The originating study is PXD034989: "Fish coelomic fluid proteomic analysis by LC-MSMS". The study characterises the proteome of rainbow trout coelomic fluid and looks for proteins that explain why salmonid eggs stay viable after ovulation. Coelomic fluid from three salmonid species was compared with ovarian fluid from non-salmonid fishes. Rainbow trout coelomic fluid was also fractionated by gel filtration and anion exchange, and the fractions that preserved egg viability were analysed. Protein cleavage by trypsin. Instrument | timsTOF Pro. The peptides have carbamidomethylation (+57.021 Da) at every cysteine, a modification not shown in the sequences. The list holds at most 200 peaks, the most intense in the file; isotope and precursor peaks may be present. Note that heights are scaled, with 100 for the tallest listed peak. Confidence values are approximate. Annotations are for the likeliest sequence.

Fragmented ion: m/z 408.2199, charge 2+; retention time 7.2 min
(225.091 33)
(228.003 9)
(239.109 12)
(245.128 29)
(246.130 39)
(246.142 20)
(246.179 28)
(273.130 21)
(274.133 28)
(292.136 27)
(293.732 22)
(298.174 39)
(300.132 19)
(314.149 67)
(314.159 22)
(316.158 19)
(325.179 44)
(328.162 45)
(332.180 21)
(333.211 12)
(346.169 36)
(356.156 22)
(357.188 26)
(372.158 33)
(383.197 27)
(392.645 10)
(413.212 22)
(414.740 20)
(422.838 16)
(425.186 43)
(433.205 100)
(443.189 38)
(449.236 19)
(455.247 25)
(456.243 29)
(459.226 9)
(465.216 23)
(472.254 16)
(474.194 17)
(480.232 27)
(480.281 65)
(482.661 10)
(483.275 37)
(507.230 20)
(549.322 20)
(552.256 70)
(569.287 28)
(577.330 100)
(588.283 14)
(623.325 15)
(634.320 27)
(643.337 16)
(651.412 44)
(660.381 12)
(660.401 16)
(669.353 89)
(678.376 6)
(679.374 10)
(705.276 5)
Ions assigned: 246.18 [y2] | 333.21 [y3] | 480.28 [y4] | 577.33 [y5] | 678.38 [y6] | 239.11 [b2] | 465.22 [b4-H2O] | 552.26 [b5-H2O]
Proposed peptide: HTPFSVK
Assignment confidence: very strong
Mods: none; Formula: C38H58N10O10; Theoretical neutral mass: 814.4337 Da; Mass error: -10.4 ppm; Intensity explained: 18%; Order taken from the database: V6-K7